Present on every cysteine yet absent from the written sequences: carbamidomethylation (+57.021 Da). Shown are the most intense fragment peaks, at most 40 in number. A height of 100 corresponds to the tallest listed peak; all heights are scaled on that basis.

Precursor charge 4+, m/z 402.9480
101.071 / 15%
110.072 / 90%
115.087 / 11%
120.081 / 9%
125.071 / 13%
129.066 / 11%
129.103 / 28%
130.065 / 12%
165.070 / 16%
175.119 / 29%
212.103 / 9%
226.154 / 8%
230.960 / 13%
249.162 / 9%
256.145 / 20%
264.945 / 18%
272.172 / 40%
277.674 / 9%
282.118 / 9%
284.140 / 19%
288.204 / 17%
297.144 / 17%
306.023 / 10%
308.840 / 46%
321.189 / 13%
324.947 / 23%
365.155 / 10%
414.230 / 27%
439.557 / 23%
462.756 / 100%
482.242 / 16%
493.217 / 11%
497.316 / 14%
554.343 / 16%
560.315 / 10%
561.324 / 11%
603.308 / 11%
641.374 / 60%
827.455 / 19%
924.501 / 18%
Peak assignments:
462.756,y8++
110.072,imm. H
641.374,y6
308.840,y8+++
272.172,y2
175.119,y1
414.230,y7++
256.145,internal PW-CO
284.140,internal PW
827.455,y7
924.501,y8
554.343,y5
101.071,imm. Q
497.316,y4
321.189,y6++
603.308,y11++
212.103,b2-CH4SO
282.118,internal SGH
277.674,y5++
249.162,y4++
226.154,internal PK
Peptide: M(+15.99)QQSGHPWSGPKPR
ID confidence: 99%
Elemental formula: C69H105N23O20S; Precursor mass error: +0.1 ppm; Explained intensity: 68%; Bond coverage: 8 of 13; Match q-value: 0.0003; Protein match: Peroxisomal bifunctional enzyme (EHHADH, Q08426); Residues: 351-364; Taxon: Homo sapiens; Neutral mass: 1607.763 Da

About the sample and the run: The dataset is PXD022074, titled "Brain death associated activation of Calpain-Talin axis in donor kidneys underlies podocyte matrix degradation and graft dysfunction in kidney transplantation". The sample was prepared from Homo sapiens. Sample conditions: run type: fraction series; material: kidney cortex biopsy, pooled; fraction: gel slice 10. Digest: trypsin. Spectra from Q Exactive HF.